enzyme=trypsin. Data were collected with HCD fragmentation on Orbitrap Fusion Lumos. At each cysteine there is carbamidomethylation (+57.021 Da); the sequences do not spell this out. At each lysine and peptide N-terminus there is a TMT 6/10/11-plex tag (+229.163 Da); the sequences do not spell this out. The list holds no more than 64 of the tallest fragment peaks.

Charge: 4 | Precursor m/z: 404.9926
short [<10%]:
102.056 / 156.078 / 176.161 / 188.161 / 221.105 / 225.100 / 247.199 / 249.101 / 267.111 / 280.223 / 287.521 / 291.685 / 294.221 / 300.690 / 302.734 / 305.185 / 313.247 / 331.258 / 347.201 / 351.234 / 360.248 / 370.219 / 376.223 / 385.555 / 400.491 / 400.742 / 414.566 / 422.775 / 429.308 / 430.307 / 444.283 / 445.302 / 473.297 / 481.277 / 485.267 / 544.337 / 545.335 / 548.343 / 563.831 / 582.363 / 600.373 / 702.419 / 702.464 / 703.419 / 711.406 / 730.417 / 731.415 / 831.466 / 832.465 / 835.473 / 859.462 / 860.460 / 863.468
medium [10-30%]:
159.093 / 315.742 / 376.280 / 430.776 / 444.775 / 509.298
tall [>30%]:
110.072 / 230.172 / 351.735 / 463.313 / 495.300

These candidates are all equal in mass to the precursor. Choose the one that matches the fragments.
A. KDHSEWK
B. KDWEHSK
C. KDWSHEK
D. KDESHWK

B, i.e. KDWEHSK.

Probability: 0.99
Peak assignments:
| m/z | ion |
|---|---|
| 102.056 | immonium E |
| 110.072 | immonium H |
| 159.093 | immonium W |
| 225.100 | int(HS) |
| 230.172 | tag ion |
| 249.101 | int(EH-H2O) |
| 267.111 | int(EH) |
| 291.685 | y(3)-H2O(2+) |
| 294.221 | b(1)(2+) |
| 300.690 | y(3)(2+) |
| 351.735 | b(2)(2+) |
| 376.280 | y(1) |
| 385.555 | b(5)(3+) |
| 400.491 | precursor-H2O(4+) |
| 400.742 | precursor-H2O(4+) 13C |
| 414.566 | b(6)(3+) |
| 444.775 | b(3)(2+) |
| 445.302 | y(2)-H2O |
| 463.313 | y(2) |
| 509.298 | b(4)(2+) |
| 582.363 | y(3)-H2O |
| 600.373 | y(3) |
| 702.464 | b(2) |
| 711.406 | y(4)-H2O |